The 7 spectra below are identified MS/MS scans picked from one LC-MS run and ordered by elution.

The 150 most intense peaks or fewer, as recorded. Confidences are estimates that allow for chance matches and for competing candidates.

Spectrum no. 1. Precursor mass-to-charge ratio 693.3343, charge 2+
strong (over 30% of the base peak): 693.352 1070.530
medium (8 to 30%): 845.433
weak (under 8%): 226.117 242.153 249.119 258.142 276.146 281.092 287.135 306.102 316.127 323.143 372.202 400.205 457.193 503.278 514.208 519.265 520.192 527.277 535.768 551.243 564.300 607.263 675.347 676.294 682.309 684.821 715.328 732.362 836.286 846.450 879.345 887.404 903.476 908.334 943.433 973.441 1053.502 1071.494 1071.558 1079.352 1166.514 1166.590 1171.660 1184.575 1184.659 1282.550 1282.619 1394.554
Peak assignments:
503.278 → y4
732.362 → y6
845.433 → y7
1070.530 → y9
535.768 → y9²⁺
1184.575 → y10
316.127 → b3
258.142 → y2-H2O
715.328 → y6-NH3
1053.502 → y9-NH3
1166.590 → y10-H2O
684.821 → prec-NH3²⁺
226.117 → PQ internal
682.309 → PQLNDN internal
Hits:
1. NSNPQLNDNLEK | 90%
Error: -3.0 ppm | Backbone bonds with an ion: 5 of 11 | Precursor neutral mass: 1384.654 Da

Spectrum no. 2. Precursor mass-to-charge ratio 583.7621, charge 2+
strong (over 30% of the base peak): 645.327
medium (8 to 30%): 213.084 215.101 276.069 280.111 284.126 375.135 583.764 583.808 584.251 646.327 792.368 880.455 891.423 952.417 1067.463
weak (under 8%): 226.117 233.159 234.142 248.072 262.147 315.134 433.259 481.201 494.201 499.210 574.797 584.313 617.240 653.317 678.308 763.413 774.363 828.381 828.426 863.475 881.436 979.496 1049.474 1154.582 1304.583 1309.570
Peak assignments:
234.142 → y2
645.327 → y7
952.417 → y9
1067.463 → y10
215.101 → b2
375.135 → b3
774.363 → y8-H2O
583.764 → prec²⁺
284.126 → PDA internal
646.327 → y7 iso1
Hits:
1. VDC(cam)FPDAGASK | 99%
Error: +1.9 ppm | Backbone bonds with an ion: 5 of 10 | Precursor neutral mass: 1165.510 Da

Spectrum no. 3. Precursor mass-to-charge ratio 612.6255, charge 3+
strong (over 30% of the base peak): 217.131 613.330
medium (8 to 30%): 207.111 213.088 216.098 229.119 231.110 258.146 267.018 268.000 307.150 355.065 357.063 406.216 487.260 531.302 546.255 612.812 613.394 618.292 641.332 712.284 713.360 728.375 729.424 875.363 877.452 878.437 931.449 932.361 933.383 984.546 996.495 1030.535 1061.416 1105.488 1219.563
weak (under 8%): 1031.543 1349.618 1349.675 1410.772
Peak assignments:
487.260 → y4
618.292 → y5
641.332 → b6
728.375 → b7
1105.488 → b10
1349.618 → b12
258.146 → y2-NH3
713.360 → y6-H2O
Hits:
1. RLEGGQSFDDLMPDQK | 90%
Error: +1.5 ppm | Backbone bonds with an ion: 5 of 15 | Precursor neutral mass: 1834.855 Da

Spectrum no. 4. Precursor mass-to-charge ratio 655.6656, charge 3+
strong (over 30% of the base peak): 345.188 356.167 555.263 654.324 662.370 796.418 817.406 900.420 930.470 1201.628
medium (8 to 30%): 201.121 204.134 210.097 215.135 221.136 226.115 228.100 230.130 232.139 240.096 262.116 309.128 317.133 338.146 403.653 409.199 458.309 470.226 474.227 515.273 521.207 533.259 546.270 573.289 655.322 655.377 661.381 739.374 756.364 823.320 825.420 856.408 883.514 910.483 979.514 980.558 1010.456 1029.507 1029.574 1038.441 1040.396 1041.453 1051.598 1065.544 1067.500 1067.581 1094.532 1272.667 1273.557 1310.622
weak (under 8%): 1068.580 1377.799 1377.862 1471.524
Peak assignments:
555.263 → y4
817.406 → y6
409.199 → y6²⁺
930.470 → y7
515.273 → y8²⁺
1201.628 → y10
1272.667 → y11
796.418 → y14²⁺
228.100 → b3-H2O
Hits:
1. GSTQATFATAVLYVHNER | 90%
Error: -0.1 ppm | Backbone bonds with an ion: 7 of 17 | Precursor neutral mass: 1963.975 Da

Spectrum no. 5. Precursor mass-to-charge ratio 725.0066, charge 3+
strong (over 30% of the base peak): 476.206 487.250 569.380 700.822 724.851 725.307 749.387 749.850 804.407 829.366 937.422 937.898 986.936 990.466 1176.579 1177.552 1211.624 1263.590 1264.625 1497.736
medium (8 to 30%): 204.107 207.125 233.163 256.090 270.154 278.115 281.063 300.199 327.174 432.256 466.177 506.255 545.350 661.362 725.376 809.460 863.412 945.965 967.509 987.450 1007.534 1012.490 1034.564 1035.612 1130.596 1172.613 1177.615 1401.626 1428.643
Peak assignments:
804.407 → y6
990.466 → y8
1176.579 → y9
1263.590 → y10
700.822 → y11²⁺
829.366 → y13²⁺
937.422 → y15²⁺
986.936 → y16²⁺
Hits:
1. SLVTDC(cam)PHSWADC(cam)VIWAR | 90%
Error: +4.5 ppm | Backbone bonds with an ion: 8 of 17 | Precursor neutral mass: 2171.998 Da

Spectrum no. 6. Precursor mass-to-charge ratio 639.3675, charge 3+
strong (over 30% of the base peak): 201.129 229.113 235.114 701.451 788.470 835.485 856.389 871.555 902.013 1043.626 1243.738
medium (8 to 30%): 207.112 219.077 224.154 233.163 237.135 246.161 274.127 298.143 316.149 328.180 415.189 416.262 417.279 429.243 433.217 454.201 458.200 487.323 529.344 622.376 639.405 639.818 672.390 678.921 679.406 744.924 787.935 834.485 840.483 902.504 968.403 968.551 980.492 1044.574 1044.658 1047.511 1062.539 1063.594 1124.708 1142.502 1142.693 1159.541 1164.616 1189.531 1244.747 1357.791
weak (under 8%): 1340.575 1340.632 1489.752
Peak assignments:
1043.626 → y10
1142.693 → y11
1243.738 → y12
622.376 → y12²⁺
678.921 → y13²⁺
902.013 → y17²⁺
429.243 → b4
835.485 → y16-H2O²⁺
433.217 → SMLT internal
1244.747 → y12 iso1
Hits:
1. IDLSMLTVGDGLTLAIKR | 90%
Error: -0.3 ppm | Backbone bonds with an ion: 6 of 17 | Precursor neutral mass: 1915.081 Da

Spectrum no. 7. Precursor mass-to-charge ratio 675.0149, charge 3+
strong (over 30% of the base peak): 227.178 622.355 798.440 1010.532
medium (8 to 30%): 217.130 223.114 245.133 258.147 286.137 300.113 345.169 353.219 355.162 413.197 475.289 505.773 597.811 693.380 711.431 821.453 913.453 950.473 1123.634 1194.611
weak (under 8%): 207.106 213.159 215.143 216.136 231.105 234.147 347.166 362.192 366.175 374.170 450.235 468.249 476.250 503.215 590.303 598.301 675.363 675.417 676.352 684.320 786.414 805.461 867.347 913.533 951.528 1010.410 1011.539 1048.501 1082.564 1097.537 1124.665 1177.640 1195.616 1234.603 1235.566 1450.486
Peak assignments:
234.147 → y2
475.289 → y4
622.355 → y5
693.380 → y6
821.453 → y7
1194.611 → y10
597.811 → y10²⁺
286.137 → b3
216.136 → y2-H2O
468.249 → b5-H2O
258.147 → a3
374.170 → EPF internal
476.250 → FIQS internal
503.215 → EPFE internal
1195.616 → y10 iso1
Hits:
1. GDLLSITEPFEQAFIQSK | 90%
Error: -4.0 ppm | Backbone bonds with an ion: 7 of 17 | Precursor neutral mass: 2022.023 Da

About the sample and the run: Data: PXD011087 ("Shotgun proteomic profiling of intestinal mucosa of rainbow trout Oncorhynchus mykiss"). The sample material stems from Oncorhynchus mykiss. The protease used was trypsin. The instrument in this experiment was TripleTOF 5600.